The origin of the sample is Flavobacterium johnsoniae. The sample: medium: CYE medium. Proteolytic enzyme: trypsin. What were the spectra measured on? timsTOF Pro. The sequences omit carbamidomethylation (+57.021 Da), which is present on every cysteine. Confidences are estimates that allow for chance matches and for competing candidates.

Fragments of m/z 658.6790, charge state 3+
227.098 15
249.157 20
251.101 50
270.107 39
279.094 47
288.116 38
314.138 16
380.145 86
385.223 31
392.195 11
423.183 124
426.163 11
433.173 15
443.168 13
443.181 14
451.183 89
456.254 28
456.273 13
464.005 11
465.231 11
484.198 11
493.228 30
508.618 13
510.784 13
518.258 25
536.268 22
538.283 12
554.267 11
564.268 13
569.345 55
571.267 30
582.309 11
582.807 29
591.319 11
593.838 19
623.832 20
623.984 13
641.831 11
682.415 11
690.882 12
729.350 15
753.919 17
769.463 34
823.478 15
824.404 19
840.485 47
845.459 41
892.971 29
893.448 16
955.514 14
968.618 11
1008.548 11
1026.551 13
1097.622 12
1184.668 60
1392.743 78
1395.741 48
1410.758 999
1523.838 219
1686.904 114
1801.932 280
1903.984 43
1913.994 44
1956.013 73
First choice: ATDYIPESEKASIIAHTK (99%)
Modifications: none
Calculated monoisotopic mass: 1973.0106 Da
Precursor error: +2.3 ppm
Share of listed intensity explained: 71%
Bonds covered: 12 of 17
Neutral mass: 1973.015 Da
Assignments:
227.098 15 ?
249.157 20 ?
251.101 50 ?
270.107 39 b3-H2O
279.094 47 ?
288.116 38 b3
314.138 16 ?
380.145 86 int(TDY)
385.223 31 y3
392.195 11 ?
423.183 124 ?
426.163 11 ?
433.173 15 b4-H2O
443.168 13 ?
443.181 14 ?
451.183 89 b4
456.254 28 y4
456.273 13 ?
464.005 11 ?
465.231 11 ?
484.198 11 ?
493.228 30 int(TDYI)
508.618 13 ?
510.784 13 ?
518.258 25 ?
536.268 22 a5
538.283 12 ?
554.267 11 ?
564.268 13 b5
569.345 55 y5
571.267 30 ?
582.309 11 ?
582.807 29 ?
591.319 11 ?
593.838 19 ?
623.832 20 ?
623.984 13 ?
641.831 11 ?
682.415 11 y6
690.882 12 ?
729.350 15 ?
753.919 17 y14-NH3²⁺
769.463 34 y7
823.478 15 y8-NH3
824.404 19 ?
840.485 47 y8
845.459 41 ?
892.971 29 y16-NH3²⁺
893.448 16 ?
955.514 14 ?
968.618 11 ?
1008.548 11 ?
1026.551 13 ?
1097.622 12 y10
1184.668 60 y11
1392.743 78 y13-H2O
1395.741 48 ?
1410.758 999 y13
1523.838 219 y14
1686.904 114 y15
1801.932 280 y16
1903.984 43 ?
1913.994 44 ?
1956.013 73 ?